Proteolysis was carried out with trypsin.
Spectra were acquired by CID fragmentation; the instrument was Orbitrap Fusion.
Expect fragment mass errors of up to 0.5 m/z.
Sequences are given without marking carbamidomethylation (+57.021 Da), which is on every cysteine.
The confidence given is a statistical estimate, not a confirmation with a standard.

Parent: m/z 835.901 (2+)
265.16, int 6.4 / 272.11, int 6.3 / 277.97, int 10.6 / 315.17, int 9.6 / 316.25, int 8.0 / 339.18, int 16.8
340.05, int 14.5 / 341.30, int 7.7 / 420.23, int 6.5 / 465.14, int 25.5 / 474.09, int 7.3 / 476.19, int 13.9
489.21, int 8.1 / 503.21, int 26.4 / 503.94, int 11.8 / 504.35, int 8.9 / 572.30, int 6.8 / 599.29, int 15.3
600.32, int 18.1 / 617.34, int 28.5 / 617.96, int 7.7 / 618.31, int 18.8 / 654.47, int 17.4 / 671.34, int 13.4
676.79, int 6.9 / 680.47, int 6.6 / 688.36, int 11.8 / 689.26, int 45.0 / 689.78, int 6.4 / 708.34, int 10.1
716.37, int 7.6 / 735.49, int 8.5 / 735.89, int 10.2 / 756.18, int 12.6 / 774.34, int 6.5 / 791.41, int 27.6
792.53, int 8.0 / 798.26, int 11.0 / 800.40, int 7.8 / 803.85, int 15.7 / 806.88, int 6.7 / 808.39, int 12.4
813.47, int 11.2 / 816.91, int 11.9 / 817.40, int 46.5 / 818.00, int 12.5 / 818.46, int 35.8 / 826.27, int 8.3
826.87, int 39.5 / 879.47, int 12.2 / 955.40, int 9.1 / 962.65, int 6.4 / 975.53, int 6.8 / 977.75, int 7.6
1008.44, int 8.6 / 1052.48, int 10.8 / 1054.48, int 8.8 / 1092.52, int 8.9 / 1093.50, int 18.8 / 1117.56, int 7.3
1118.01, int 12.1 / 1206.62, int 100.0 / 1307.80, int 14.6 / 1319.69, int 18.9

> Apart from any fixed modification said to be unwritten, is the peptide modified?
Nope.

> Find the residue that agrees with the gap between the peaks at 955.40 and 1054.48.
A difference of 99.08 is observed; it matches valine (V), residue mass 99.07.

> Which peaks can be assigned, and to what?
465.14 b4+ | 489.21 y4+ | 599.29 y5-H2O+ | 600.32 y5-NH3+ | 617.34 y5+ | 654.47 y11++ | 716.37 y6+ | 735.89 y12++ | 774.34 b7-H2O+ | 826.87 precursor-H2O++ | 879.47 y7+ | 955.40 b8+ | 1008.44 y8+ | 1054.48 b9+ | 1092.52 y9-NH3+ | 1206.62 y10+ | 1307.80 y11+

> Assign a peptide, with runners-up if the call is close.
SLYTPTEYVQENAR, 99%

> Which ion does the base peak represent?
The identity of the m/z 1206.62 peak is y10+: the last 10 residues (PTEYVQENAR), charge 1+.

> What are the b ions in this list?
b4, b8 and b9.

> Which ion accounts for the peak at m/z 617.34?
That's y5+ at m/z 617.34, in other words the last 5 residues (QENAR), charge 1+.